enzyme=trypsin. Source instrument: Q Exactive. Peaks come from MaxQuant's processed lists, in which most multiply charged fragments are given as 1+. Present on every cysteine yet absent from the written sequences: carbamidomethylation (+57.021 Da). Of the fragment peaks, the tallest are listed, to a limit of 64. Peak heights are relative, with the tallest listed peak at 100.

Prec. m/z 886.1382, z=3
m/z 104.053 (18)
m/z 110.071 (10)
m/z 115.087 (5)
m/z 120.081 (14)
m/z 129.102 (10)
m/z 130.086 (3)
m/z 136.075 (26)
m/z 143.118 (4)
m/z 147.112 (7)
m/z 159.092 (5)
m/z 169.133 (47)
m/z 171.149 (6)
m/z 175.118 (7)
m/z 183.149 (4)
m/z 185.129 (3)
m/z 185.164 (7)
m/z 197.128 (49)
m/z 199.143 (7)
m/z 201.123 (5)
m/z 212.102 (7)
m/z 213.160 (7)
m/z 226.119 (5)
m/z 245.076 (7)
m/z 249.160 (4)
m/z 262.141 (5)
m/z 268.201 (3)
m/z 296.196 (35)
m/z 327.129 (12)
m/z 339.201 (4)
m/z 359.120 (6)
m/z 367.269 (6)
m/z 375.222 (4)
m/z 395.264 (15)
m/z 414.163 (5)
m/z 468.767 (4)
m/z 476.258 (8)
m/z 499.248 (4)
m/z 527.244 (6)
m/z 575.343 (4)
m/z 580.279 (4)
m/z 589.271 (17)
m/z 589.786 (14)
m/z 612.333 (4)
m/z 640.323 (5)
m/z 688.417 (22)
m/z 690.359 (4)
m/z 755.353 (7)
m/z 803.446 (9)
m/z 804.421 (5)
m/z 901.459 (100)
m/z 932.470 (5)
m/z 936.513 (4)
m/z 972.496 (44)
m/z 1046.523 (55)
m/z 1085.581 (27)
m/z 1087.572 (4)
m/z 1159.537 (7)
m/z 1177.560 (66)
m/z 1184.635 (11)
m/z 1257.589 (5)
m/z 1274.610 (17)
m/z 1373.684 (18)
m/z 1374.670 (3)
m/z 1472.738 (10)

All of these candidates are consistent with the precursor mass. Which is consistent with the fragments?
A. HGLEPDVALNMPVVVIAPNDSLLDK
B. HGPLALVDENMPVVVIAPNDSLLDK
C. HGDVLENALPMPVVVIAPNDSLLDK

Answer: B
Matched b and y ions stand at 16 for A, 19 for B and 15 for C.

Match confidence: confident, 99%
Interpreted peaks:
- 901.459: y8+
- 1177.560: b11+
- 1046.523: b10+
- 197.128: int(PV)
- 169.133: int(PV-CO)
- 972.496: y9+
- 296.196: int(PVV)
- 1085.581: y10+
- 688.417: b7+
- 104.053: imm(M)
- 1373.684: b13+
- 1274.610: b12+
- 395.264: int(PLAL)
- 327.129: int(PND)
- 1184.635: y11+
- 110.071: imm(H)
- 1472.738: b14+
- 129.102: y1-H2O+
- 803.446: b8+
- 476.258: b5+
- 147.112: y1+
- 213.160: int(LV)
- 185.164: int(LV-CO)
- 199.143: int(VV)
- 1159.537: b11-H2O+
- 212.102: int(PN)
- 245.076: int(DE)
- 359.120: int(DEN)
- 171.149: int(VV-CO)
- 527.244: int(PNDSL)
- 262.141: y2+
- 201.123: int(SL)
- 414.163: int(PNDS)
- 932.470: b9+
- 804.421: y7+
- 640.323: int(PNDSLL)
- 1257.589: b12-NH3+
- 580.279: b11-H2O++
- 690.359: y6+
- 375.222: y3+
- 339.201: int(GPLA)
- 575.343: y5+
- 130.086: y1-NH3+
- 185.129: int(LA)